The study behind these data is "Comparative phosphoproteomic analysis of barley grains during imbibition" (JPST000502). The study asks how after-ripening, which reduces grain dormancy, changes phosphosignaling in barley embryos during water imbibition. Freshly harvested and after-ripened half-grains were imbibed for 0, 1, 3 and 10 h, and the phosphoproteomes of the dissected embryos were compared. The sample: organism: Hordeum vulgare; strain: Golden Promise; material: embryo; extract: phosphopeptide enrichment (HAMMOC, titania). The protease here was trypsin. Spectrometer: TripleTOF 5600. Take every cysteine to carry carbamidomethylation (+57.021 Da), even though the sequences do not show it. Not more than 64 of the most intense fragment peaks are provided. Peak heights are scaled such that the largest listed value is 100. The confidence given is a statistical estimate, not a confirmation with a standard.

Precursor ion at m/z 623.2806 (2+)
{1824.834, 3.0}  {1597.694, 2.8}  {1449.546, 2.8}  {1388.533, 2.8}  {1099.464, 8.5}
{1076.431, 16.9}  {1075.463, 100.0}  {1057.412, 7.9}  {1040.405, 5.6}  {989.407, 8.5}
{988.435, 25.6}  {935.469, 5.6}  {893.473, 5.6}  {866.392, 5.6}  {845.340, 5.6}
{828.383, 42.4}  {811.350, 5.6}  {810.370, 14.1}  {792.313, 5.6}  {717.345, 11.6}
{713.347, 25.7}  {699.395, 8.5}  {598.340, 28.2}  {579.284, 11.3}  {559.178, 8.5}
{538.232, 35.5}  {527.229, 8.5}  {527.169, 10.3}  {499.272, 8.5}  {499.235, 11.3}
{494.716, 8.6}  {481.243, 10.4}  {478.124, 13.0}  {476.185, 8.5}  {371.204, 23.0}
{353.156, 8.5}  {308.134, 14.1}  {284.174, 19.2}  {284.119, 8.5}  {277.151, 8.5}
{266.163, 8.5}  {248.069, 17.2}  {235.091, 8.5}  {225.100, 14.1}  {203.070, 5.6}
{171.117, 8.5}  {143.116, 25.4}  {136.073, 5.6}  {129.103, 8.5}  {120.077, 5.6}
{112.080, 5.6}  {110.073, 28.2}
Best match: GISCDDVQSHK
P(correct): 80%
Also possible: GLSCDDVQSHK (confidence 20%)
I/L variants: identical fragment masses.
What each peak is (first sequence):
* 110.073 = imm(H)
* 129.103 = y1-H2O+
* 143.116 = a2+
* 171.117 = b2+
* 225.100 = int(SH)
* 266.163 = y2-H2O+
* 284.174 = y2+
* 371.204 = y3+
* 476.185 = int(ISCD)
* 481.243 = y4-H2O+
* 494.716 = y8++
* 499.272 = y4+
* 538.232 = y9++
* 598.340 = y5+
* 713.347 = y6+
* 810.370 = y7-H2O+
* 811.350 = y7-NH3+
* 828.383 = y7+
* 988.435 = y8+
* 1075.463 = y9+
* 1099.464 = b10+